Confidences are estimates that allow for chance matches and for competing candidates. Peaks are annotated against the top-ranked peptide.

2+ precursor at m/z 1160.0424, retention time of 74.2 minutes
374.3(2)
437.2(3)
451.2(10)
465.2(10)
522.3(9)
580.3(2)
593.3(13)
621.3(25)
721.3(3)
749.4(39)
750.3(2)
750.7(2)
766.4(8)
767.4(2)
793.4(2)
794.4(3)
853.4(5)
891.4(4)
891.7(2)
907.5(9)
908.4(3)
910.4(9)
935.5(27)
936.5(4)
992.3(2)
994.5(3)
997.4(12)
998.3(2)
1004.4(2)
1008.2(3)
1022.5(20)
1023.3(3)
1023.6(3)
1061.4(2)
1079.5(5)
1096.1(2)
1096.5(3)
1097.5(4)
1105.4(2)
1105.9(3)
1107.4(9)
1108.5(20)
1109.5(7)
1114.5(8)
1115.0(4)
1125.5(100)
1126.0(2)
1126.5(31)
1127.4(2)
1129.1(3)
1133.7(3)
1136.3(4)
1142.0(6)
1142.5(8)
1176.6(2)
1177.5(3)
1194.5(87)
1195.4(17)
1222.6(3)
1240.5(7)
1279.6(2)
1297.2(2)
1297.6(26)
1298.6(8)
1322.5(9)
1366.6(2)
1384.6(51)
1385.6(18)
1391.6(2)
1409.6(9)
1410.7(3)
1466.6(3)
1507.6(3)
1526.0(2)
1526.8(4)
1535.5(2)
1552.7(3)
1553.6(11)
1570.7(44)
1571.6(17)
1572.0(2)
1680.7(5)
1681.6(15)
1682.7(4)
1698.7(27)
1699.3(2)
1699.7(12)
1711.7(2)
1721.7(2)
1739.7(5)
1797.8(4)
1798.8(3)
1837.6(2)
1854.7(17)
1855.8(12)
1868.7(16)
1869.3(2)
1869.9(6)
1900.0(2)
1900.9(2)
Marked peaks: y3 +YIR 451.2 | y4 +E 580.3 | y5 +W 766.4 | y6 +S 853.4 | y7 +G 910.4 | y8 +S 997.4 | y9 +Q 1125.5 | y10 +D 1240.5 | y11 +G 1297.6 | y12 +S 1384.6 | y13 +W 1570.7 | y14 +Q 1698.7 | y15 +V 1797.8 | y16 +G 1854.7 | b1 +[TMTpro]-C[Carbamidomethyl] 465.2 | b2 +G 522.3 | b3 +V 621.3 | b4 +Q 749.4 | b5 +W 935.5 | b6 +S 1022.5 | b7 +G 1079.5 | b8 +D 1194.5 | b9 +Q 1322.5 | b10 +S 1409.6 | b11 +G 1466.6 | b13 +SW 1739.7 | b14 +E 1868.7 | y9-H2O 1107.4 | y9-NH3 1108.5 | y10-H2O 1222.6 | y11-H2O 1279.6 | y12-H2O 1366.6 | y13-H2O 1552.7 | y14-H2O 1680.7 | y14-NH3 1681.6 | b6-H2O 1004.4 | b8-H2O 1176.6 | b8-NH3 1177.5 | b10-H2O 1391.6 | a1 437.2 | a3 593.3 | a4 721.3 | a5 907.5 | a6 994.5 | b12 or y13-NH3 1553.6 | b4 13C 750.3 | y5 13C 767.4 | b5 13C 936.5 | y8 13C 998.3 | b6 13C 1023.3 | y9-NH3 13C 1109.5 | b8 13C 1195.4 | y11 13C 1298.6 | y12 13C 1385.6 | b10 13C 1410.7 | y13 13C 1571.6 | y14-NH3 13C 1682.7 | y15 13C 1798.8 | y16 13C 1855.8
Potential peptides:
* [TMTpro]-C[Carbamidomethyl]GVQWSGDQSGSWEYIR, probability 99%
Modifications: a TMTpro tag on the N-terminus and carbamidomethylation on C1
Monoisotopic mass: 2318.0711 Da
Precursor error: -0.4 ppm
Share of listed intensity explained: 84%
Measured neutral mass: 2318.070 Da
Order not fixed by the main ion series: Y15-R17

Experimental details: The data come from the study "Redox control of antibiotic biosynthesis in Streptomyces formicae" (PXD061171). Sample origin: Streptomyces formicae. Experimental condition: material: whole-cell biomass; medium: SFM agar; time: 5 days growth. Proteolysis was carried out with trypsin. Run on Orbitrap Eclipse, fragmented with CID. MS2 resolution: low (0.5 m/z tolerance).